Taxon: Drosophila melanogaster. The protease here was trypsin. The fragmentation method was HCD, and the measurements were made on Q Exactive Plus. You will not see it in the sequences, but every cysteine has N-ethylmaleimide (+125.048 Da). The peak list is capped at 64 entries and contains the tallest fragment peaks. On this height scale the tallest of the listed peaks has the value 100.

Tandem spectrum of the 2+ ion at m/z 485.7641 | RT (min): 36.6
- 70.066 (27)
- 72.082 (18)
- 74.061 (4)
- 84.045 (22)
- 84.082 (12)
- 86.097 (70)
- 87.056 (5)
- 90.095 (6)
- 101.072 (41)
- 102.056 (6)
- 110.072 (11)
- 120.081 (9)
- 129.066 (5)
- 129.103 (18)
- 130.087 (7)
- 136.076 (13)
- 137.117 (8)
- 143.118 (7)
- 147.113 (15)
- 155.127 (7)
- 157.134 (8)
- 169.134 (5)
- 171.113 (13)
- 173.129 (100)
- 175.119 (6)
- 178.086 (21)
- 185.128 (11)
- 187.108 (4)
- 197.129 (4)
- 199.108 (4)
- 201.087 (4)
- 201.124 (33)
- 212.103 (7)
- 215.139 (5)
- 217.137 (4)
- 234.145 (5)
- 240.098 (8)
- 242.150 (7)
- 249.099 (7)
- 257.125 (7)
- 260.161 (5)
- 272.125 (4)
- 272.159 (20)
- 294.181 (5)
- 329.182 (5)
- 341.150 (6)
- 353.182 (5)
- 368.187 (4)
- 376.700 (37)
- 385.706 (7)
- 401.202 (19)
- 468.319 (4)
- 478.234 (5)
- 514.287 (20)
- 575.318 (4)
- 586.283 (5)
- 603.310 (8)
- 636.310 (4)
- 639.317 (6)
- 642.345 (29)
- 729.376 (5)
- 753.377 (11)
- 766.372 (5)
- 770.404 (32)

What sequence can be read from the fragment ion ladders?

For precursor m/z 485.7641 and charge 2+: neutral mass 969.514 Da.

Start at 19.018 (water plus a proton) and follow the y series from the C-terminus:
y1 185.128: +166.110 = R(+10.01)
y2 272.159: +87.031 = S
y3 401.202: +129.043 = E
y4 514.287: +113.085 = L/I
y5 642.345: +128.058 = Q
y6 770.404: +128.059 = Q
MH+ minus the last y ion: 200.12 = a gap that fits L/I + S, or T + V (order open)

The b-ion series, read from the N-terminus, with a start of 1.007 (one proton):
b2 201.124: +200.117 = a gap that fits L/I + S, or T + V (order open)
b3 329.182: +128.058 = Q

Combined: [gap 200.117]QQLESR[Label:13C(6)15N(4)]. These steps give only the mass of each gap. Leu and Ile weigh the same, so both are written L.

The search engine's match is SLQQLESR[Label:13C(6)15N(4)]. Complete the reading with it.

The gap of 200.117 is SL, calculated 200.116.
Its calculated mass is 969.512 Da, and the precursor gives 969.514.

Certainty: 99%
Ions assigned: y1 at 185.13, y2 at 272.16, y3 at 401.20, y4 at 514.29, y5 at 642.35, y6 at 770.40, y6 2+ at 385.71, b2 at 201.12, b3 at 329.18, y6-NH3 at 753.38, y6-H2O 2+ at 376.70, a2 at 173.13, int(LQ) at 242.15, int(QQ) at 257.13, immonium E-H2O at 84.05, immonium L/I at 86.10, immonium Q at 101.07, immonium E at 102.06